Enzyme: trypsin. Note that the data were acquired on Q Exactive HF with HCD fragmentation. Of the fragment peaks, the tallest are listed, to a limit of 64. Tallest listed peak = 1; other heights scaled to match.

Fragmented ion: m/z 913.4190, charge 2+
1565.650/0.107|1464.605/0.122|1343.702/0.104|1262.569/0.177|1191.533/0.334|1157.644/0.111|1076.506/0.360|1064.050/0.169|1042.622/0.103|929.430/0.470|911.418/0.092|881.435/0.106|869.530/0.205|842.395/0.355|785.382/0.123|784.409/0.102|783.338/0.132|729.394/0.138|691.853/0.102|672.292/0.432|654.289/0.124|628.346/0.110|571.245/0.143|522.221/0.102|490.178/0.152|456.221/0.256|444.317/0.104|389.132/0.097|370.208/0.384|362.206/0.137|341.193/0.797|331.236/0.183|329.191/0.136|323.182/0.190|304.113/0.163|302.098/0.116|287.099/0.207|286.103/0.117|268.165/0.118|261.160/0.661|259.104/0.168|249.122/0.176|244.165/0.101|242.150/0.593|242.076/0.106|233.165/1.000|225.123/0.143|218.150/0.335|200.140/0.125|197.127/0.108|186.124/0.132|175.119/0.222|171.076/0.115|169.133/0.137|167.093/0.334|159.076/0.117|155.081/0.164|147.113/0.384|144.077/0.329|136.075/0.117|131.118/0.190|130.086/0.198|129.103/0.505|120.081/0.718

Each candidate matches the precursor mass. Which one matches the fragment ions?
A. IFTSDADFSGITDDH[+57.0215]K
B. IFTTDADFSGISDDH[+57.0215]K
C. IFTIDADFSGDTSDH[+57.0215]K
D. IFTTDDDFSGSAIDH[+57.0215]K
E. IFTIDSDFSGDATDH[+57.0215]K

A; IFTSDADFSGITDDH[+57.0215]K.

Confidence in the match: 0.90
Peak annotations: 147.113: y1, 341.193: y2, 456.221: y3, 571.245: y4, 672.292: y5, 785.382: y6, 842.395: y7, 929.430: y8, 1076.506: y9, 1191.533: y10, 1262.569: y11, 1464.605: y13, 1565.650: y14, 783.338: y14(2+), 261.160: b2, 362.206: b3, 129.103: y1-H2O, 130.086: y1-NH3, 323.182: y2-H2O, 654.289: y5-H2O, 911.418: y8-H2O, 233.165: a2, 249.122: internal FT, 286.103: internal TSD-H2O, 302.098: internal DAD, 304.113: internal TSD, 389.132: internal SDAD, 120.081: imm F